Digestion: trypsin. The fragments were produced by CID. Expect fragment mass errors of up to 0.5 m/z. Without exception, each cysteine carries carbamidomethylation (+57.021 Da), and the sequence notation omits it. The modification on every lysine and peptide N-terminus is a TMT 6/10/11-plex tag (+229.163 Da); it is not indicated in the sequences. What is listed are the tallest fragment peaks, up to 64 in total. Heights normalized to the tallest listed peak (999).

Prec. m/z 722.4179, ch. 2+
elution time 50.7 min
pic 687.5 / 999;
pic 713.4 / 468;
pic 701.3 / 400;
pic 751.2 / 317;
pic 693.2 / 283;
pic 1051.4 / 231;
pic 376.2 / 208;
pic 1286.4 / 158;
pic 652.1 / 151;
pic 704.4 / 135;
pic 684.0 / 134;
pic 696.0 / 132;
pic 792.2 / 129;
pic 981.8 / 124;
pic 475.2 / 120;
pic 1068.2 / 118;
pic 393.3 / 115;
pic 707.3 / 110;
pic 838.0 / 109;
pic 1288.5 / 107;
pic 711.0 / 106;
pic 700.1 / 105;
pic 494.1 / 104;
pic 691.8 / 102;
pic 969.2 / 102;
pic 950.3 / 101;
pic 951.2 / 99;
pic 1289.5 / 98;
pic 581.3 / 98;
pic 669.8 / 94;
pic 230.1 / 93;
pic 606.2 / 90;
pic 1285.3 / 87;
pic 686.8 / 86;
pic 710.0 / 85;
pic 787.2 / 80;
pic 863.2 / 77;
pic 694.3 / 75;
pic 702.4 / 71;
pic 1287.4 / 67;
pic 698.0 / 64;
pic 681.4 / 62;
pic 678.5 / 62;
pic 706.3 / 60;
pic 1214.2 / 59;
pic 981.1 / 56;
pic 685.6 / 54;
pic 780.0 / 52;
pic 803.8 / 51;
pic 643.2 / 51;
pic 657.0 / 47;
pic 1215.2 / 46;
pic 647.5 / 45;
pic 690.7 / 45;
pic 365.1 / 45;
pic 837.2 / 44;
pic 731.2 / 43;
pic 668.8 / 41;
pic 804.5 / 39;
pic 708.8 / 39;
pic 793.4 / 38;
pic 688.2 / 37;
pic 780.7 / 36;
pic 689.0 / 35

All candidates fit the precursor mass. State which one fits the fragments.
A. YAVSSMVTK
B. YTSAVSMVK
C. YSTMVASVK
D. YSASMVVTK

B

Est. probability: 99%
Peaks accounted for: 376.2 is y1 +K, 475.2 is y2 +V, 606.2 is y3 +M, 693.2 is y4 +S, 792.2 is y5 +V, 863.2 is y6 +A, 950.3 is y7 +S, 1051.4 is y8 +T, 494.1 is b2 +YT, 581.3 is b3 +S, 652.1 is b4 +A, 751.2 is b5 +V, 838.0 is b6 +S, 969.2 is b7 +M, 1068.2 is b8 +V, 365.1 is a1, 713.4 is p-H2O++, 694.3 is y4 isotope, 793.4 is y5 isotope